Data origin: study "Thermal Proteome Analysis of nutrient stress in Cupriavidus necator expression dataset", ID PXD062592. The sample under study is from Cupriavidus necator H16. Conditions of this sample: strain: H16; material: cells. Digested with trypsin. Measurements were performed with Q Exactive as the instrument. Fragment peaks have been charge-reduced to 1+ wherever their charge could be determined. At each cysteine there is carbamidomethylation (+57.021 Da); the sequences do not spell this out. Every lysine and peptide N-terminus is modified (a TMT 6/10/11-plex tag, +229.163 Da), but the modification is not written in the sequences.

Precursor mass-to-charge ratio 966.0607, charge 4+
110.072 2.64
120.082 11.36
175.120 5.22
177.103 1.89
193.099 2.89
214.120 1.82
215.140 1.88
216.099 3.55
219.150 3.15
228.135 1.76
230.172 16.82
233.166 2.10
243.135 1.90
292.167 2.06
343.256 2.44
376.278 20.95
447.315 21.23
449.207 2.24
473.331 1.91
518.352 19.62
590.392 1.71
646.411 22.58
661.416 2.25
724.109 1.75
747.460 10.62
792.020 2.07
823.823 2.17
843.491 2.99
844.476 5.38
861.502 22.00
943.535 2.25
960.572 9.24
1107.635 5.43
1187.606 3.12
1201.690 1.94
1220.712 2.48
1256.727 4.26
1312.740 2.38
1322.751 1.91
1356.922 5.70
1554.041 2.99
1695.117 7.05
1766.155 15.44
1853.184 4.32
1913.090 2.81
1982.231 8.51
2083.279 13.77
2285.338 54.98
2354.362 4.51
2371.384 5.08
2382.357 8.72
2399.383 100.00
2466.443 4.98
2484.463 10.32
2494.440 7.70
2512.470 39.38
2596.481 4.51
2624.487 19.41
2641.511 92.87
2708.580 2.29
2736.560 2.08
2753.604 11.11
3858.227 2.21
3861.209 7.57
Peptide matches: {"ILKGEKPGAIASQ(+0.98)TSDNLELFVNTGAAAK": 0.70, "ILKGEKPGAIASQTSDNLELFVNTGAAAK as its M+1 isotope": 0.15, "ILKGEKPGAIASQTSDN(+0.98)LELFVNTGAAAK": 0.05}
Protein: ABC transporter substrate-binding protein (H16_A1399, Q0KBT6)
Protein positions: 279-307
Neutral mass: 3860.214 Da
What each peak is (first sequence):
120.082  Imm-F
214.120  internal VN
215.140  internal LE-CO
216.099  internal NT
228.135  internal NL
230.172  cleaved tag
243.135  internal LE
343.256  b1
376.278  y1
447.315  y2
518.352  y3
646.411  y5
661.416  b13(3+)
724.109  b15(3+)
747.460  y6
843.491  y7-H2O
844.476  y7-NH3
861.502  y7
943.535  y8-NH3
960.572  y8
1107.635  y9
1256.727  b18(2+)
1312.740  b19-NH3(2+)
1356.922  b6
1695.117  b10
1766.155  b11
1853.184  b12
1982.231  b13
2083.279  b14
2285.338  b16
2371.384  a17
2382.357  b17-NH3
2399.383  b17
2484.463  a18
2494.440  b18-H2O
2512.470  b18
2624.487  b19-NH3
2641.511  b19
3861.209  parent